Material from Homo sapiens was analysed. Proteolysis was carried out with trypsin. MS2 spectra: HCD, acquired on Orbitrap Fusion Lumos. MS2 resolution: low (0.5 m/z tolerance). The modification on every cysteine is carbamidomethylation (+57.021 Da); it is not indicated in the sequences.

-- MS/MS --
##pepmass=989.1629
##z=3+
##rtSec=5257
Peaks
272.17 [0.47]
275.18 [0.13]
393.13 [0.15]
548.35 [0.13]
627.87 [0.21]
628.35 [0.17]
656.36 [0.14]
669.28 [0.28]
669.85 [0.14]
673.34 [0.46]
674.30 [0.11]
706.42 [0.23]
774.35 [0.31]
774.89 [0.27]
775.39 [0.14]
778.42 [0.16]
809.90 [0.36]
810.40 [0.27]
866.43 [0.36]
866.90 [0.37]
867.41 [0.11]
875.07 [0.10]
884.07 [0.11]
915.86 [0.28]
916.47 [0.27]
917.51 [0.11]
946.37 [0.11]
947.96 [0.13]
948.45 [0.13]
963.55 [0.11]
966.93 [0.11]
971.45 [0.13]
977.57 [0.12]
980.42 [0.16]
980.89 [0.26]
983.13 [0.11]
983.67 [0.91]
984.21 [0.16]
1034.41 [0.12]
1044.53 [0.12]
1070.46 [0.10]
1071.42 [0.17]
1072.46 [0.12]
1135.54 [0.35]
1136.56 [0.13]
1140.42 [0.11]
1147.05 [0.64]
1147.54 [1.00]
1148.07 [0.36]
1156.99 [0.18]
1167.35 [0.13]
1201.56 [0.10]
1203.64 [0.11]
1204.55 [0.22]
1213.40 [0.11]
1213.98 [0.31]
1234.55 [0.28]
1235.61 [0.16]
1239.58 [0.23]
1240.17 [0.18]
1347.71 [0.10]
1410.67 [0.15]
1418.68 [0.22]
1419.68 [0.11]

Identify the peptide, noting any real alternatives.
1. KDGQMLPGEDEPLHALVTANTMENVKK | 99%

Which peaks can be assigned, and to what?
275.18 is y2, 963.55 is y8, 1034.41 is y9, 1135.54 is y10, 1234.55 is y11, 1347.71 is y12, 1418.68 is y13, 778.42 is y14^2, 947.96 is y17^2, 1070.46 is y19^2, 1147.54 is y21^2, 1203.64 is y22^2, 673.34 is b6, 1071.42 is b10, 774.35 is b14^2, 809.90 is b15^2, 866.90 is b16^2, 915.86 is b17^2, 966.93 is b18^2, 1239.58 is b23^2, 946.37 is y8-17 or y26^3, 983.13 is precursor-18^3, 674.30 is b6 iso1, 1072.46 is b10 iso1, 1136.56 is y10 iso1, 1235.61 is y11 iso1, 1419.68 is y13 iso1

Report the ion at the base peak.
What appears at m/z 1147.54 is y21^2, namely the last 21 residues (PGEDEPLHALVTANTMENVKK), charge 2+.